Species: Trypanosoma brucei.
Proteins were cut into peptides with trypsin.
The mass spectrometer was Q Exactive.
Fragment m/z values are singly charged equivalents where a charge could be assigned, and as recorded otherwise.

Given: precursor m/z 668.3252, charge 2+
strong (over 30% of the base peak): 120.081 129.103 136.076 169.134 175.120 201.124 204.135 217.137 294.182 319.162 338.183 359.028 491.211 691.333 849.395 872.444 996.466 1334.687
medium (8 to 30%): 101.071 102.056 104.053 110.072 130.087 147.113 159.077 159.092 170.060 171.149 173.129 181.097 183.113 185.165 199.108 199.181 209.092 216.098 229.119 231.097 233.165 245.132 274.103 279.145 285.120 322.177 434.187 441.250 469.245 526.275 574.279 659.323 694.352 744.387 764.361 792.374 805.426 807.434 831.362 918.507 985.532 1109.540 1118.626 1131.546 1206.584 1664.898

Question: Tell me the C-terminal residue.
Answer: That is lysine (K).

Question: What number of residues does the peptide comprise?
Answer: 13 residues in total.

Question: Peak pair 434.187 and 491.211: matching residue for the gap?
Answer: Peak-to-peak difference 57.024; matches glycine (G), residue mass 57.021.

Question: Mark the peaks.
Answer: 102.056 is a1; 120.081 is imm(F); 129.103 is y1-H2O; 130.087 is y1-NH3; 147.113 is y1; 199.108 is a2; 204.135 is y2; 209.092 is b2-H2O; 319.162 is y3; 322.177 is b3-H2O; 434.187 is y4; 469.245 is b4-H2O; 491.211 is y5; 659.323 is p-H2O 2+; 691.333 is y7; 792.374 is y8; 849.395 is y9; 996.466 is y10; 1109.540 is y11

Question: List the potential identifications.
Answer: EPLFGTSLGDN[Deamidated]GK
Certainty: firm

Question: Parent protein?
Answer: adenylate cyclase (Tb04.3I12.1050, Q583D1), residues 1274 to 1286; number of other genes with the same peptide: 1.

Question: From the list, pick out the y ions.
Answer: y1, y2, y3, y4, y5, y7, y8, y9, y10 and y11.